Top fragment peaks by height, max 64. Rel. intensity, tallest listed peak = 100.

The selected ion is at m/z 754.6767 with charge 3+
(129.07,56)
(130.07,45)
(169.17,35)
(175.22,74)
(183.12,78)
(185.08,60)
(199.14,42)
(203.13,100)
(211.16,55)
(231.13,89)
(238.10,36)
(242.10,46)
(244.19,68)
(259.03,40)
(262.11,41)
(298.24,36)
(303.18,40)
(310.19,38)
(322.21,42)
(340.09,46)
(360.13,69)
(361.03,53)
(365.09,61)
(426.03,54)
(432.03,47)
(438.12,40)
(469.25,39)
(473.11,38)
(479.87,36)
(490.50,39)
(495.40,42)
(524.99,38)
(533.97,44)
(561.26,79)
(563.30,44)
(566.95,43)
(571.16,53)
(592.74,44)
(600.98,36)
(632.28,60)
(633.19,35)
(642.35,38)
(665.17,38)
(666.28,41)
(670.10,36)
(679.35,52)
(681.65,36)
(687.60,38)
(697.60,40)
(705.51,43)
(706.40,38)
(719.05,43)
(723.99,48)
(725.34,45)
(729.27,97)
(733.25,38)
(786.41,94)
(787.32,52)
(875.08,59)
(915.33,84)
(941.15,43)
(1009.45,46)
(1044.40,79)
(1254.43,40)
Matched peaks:
m/z 175.22: y1 +R
m/z 303.18: y3 +AG
m/z 561.26: y5 +EE
m/z 632.28: y6 +A
m/z 729.27: y7 +P
m/z 786.41: y8 +G
m/z 915.33: y9 +E
m/z 231.13: b2 +TE
m/z 360.13: b3 +E
m/z 473.11: b4 +I
m/z 203.13: a2
m/z 1044.40: y10 or b19^2+
m/z 787.32: y8 isotope
Call: TEEIKT(+79.97)PEPLEEGPAEEAGR (high)
Formula: C92H149N24O40P
Mass error: -0.8 ppm
Bonds covered: 10 of 19
From protein: F-actin-uncapping protein LRRC16A (Carmil1, Q6EDY6)
Protein positions: 1125-1144
Organism: Mus musculus
Observed mass: 2261.008 Da
Order not fixed by the main ion series: T1-E2, K5-E11, A18-G19

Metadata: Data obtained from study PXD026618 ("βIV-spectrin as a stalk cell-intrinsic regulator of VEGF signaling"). Organism: Mus musculus. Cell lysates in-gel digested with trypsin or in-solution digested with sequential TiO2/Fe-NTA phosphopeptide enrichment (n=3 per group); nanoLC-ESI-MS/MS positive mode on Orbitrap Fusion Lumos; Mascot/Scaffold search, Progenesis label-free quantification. Sample details: material: endothelial cells; extract: phosphopeptide enrichment, Fe-NTA. Run on Orbitrap Fusion Lumos. Fragment masses are of low resolution, good to about 0.5 m/z.